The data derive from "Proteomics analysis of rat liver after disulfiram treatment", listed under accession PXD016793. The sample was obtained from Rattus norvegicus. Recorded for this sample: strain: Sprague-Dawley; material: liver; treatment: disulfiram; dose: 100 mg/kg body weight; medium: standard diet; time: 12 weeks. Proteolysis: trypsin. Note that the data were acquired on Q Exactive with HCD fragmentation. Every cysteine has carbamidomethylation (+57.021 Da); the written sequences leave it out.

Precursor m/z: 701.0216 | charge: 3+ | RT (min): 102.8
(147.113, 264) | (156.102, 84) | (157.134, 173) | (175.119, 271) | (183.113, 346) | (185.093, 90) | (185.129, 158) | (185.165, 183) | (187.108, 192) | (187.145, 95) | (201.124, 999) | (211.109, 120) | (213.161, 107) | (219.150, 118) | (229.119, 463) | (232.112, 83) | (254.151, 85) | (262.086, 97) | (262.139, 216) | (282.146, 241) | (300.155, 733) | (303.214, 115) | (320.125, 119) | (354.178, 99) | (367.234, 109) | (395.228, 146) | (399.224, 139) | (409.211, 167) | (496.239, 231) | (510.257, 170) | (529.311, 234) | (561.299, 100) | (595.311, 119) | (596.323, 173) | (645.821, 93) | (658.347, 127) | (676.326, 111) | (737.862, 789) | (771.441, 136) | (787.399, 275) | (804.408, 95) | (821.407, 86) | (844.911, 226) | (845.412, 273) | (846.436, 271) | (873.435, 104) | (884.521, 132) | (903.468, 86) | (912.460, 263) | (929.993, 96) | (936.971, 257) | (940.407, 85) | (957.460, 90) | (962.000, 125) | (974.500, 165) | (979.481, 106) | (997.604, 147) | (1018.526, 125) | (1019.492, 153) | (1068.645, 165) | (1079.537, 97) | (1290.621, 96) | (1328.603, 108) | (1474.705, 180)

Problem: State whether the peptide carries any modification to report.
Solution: Negative.

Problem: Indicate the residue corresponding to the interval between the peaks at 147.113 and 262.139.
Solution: The residue mass of aspartate (D) is 115.027, which matches the gap of 115.026.

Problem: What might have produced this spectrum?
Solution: EVALDVPSPDRTPEVSFDK
Chance of being right: 0.99

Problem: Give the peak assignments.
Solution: 147.11 [y(1)], 157.13 [int AL-CO], 185.09 [int PS], 185.13 [int AL], 187.11 [int VS], 201.12 [a(2)], 211.11 [b(2)-H2O], 229.12 [b(2)], 262.14 [y(2)], 282.15 [b(3)-H2O], 300.16 [b(3)], 395.23 [b(4)-H2O], 399.22 [int VALD], 409.21 [y(3)], 496.24 [y(4)], 510.26 [b(5)-H2O], 595.31 [y(5)], 645.82 [y(11)++], 737.86 [y(13)++], 787.40 [y(14)++], 821.41 [y(7)], 844.91 [y(15)++], 845.41 [y(15)++ 13C], 936.97 [y(17)++], 1290.62 [y(11)], 1474.71 [y(13)]